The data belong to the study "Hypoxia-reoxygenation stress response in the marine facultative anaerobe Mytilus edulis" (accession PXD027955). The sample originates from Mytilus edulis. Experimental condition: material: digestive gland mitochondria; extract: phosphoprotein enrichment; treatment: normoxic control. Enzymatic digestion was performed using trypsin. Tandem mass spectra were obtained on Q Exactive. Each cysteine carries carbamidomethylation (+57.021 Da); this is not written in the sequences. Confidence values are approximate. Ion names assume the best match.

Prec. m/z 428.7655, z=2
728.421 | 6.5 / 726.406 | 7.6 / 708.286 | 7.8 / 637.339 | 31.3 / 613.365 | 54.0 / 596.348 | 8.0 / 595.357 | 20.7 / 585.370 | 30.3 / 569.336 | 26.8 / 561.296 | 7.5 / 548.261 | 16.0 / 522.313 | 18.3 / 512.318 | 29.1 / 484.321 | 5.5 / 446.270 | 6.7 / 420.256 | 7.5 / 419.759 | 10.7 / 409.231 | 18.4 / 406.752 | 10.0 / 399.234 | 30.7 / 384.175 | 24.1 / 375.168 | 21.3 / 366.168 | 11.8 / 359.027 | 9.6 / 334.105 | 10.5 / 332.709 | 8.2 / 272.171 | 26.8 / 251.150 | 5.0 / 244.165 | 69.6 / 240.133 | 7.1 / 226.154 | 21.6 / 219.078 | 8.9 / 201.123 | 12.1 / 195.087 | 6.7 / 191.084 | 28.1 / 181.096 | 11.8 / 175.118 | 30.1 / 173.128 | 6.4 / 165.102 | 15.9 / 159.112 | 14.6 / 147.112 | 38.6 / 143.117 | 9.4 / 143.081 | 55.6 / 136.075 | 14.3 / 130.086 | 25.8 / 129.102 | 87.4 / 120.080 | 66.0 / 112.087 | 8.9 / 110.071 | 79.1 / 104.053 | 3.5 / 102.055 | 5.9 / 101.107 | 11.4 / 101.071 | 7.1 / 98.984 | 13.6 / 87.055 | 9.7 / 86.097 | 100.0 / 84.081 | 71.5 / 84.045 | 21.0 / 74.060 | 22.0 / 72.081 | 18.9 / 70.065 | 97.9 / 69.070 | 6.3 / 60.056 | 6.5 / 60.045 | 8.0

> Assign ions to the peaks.
immonium L/I (86.097), immonium P (70.065), y1-H2O (129.102), immonium K-NH3 (84.081), y2 (244.165), b5 (613.365), y1 (147.112), b3 (399.234), a5 (585.370), b4 (512.318), y1-NH3 (130.086), immonium T (74.060), y2-H2O (226.154), immonium E-H2O (84.045), b5-H2O (595.357), immonium K (101.107), prec-H2O(2+) (419.759), immonium R-NH3 (112.087), prec-NH3(2+) (420.256), immonium E (102.055), a4 (484.321)

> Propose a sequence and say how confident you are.
1. RIEITPK [0.95]
Probably co-isolated: SMDIHPR/2 at m/z 428.21, with y1 (175.118), b2 (219.078), y2 (272.171), b3 (334.105), y3 (409.231), y4 (522.313), y5 (637.339)